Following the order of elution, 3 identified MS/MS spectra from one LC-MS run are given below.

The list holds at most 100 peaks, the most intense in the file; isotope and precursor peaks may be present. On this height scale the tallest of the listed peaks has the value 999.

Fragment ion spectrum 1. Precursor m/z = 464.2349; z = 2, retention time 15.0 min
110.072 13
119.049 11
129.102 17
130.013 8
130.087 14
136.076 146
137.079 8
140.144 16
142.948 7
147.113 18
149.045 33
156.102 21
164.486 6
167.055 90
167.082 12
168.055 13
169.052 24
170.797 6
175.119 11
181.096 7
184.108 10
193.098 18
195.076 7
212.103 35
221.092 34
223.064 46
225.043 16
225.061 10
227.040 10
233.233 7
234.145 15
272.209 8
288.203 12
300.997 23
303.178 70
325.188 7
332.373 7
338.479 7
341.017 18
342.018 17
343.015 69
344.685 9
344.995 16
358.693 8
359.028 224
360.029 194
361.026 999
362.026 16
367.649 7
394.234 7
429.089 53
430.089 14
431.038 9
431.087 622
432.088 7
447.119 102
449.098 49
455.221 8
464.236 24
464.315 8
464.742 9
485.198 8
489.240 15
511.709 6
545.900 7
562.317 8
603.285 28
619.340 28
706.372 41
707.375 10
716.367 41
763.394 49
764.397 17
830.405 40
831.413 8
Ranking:
1. YGSGAGSLSK isolated at M+1 (confidence 90%)
Theoretical neutral mass: 925.4505 Da; Order not shown by the fragments: A5-L8
Identified fragments: 129.10 y1-18 | 130.09 y1-17 | 136.08 immonium Y | 137.08 immonium Y iso1 | 147.11 y1 | 193.10 a2 | 221.09 b2 | 234.15 y2 | 344.69 y8-18^2+ | 455.22 parent-17^2+ | 562.32 y6 | 619.34 y7 | 706.37 y8 | 707.38 y8 iso1 | 763.39 y9 | 764.40 y9 iso1

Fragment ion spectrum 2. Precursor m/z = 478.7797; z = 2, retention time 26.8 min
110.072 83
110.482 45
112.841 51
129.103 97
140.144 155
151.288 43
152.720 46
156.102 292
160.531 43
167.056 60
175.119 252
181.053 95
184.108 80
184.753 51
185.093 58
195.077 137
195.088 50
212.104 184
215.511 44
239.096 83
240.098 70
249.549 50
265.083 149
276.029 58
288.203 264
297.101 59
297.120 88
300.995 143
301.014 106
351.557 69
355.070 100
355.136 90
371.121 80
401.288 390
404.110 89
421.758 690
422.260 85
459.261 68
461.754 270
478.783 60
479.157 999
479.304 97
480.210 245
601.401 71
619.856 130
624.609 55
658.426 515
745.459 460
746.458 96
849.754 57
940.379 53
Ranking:
1. NPSGK[+72.0211]LLR (confidence 90%)
Theoretical neutral mass: 955.5451 Da; Order not shown by the fragments: none
Identified fragments: 175.12 y1 | 184.11 a2 | 185.09 internal-PS | 195.08 b2-17 | 212.10 b2 | 288.20 y2 | 401.29 y3 | 421.76 y7^2+ | 422.26 y7^2+ iso1 | 478.78 parent^2+ | 601.40 y4 | 658.43 y5 | 745.46 y6 | 746.46 y6 iso1

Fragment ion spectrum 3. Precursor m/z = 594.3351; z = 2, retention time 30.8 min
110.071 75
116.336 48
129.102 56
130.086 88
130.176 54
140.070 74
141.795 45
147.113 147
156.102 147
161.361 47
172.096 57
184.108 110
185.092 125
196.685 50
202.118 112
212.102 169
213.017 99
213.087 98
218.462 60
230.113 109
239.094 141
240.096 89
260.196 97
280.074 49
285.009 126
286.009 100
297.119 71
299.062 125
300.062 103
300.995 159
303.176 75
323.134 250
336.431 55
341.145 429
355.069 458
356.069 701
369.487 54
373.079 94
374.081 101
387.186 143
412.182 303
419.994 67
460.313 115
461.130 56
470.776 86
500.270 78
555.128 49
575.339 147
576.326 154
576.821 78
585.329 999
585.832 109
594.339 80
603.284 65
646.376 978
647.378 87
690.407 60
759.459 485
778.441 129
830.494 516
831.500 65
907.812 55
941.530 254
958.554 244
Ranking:
1. QTQAIADK[+72.0211]IK (confidence 90%)
Theoretical neutral mass: 1186.6558 Da; Order not shown by the fragments: Q1-T2
Identified fragments: 129.10 y1-18 | 130.09 y1-17 | 147.11 y1 | 202.12 a2 | 212.10 b2-18 | 213.09 b2-17 | 230.11 b2 | 260.20 y2 | 341.15 b3-17 | 387.19 internal-ADK[+72.0211] | 412.18 b4-17 | 460.31 y3 | 470.78 y8-18^2+ | 500.27 internal-IADK[+72.0211] | 575.34 y4 | 585.33 parent-18^2+ | 585.83 parent-18^2+ iso1 | 646.38 y5 | 647.38 y5 iso1 | 759.46 y6 | 830.49 y7 | 831.50 y7 iso1 | 941.53 y8-17 | 958.55 y8

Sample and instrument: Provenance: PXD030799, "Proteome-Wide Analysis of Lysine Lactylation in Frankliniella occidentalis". The analysed material came from Frankliniella sp. BIOUG14947-G11. The sample: material: whole insect; extract: anti-lactyllysine immunoaffinity enrichment. The peptides result from digestion with trypsin. Fragment spectra were generated by HCD and measured on Q Exactive HF.